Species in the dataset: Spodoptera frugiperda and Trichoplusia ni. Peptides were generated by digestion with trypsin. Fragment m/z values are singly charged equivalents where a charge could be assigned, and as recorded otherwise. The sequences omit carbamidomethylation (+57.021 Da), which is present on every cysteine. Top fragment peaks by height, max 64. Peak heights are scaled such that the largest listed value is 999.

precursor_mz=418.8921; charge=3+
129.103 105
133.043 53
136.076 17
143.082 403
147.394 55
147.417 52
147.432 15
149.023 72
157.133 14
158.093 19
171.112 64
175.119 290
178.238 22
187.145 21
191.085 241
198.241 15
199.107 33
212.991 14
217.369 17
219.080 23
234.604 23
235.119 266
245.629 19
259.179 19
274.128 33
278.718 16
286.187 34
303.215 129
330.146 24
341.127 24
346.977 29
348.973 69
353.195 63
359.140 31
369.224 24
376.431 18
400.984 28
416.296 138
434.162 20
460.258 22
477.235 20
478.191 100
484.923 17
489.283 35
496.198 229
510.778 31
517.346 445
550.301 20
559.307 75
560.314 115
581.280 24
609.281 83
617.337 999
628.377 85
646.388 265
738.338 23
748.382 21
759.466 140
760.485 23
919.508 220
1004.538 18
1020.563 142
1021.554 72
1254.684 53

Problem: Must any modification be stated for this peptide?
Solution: No modification to report.

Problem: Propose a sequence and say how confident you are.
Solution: HPTCLETIKR, secure, 99%

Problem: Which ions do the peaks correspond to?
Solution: 133.043 = immonium C(cam); 158.093 = y1-NH3; 171.112 = PT-CO internal; 175.119 = y1; 199.107 = PT internal; 235.119 = b2; 259.179 = y4++; 286.187 = y2-NH3; 303.215 = y2; 341.127 = PTC-H2O internal; 359.140 = PTC internal; 416.296 = y3; 460.258 = y7++; 478.191 = b4-H2O; 496.198 = b4; 510.778 = y8++; 517.346 = y4; 550.301 = y9-H2O++; 559.307 = y9++; 609.281 = b5; 628.377 = y5-H2O; 646.388 = y5; 738.338 = b6; 759.466 = y6; 919.508 = y7; 1020.563 = y8

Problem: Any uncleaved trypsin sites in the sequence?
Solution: The chain stayed uncut after K9, which makes 1.

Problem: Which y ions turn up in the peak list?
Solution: y1, y2, y3, y4, y5, y6, y7, y8 and y9.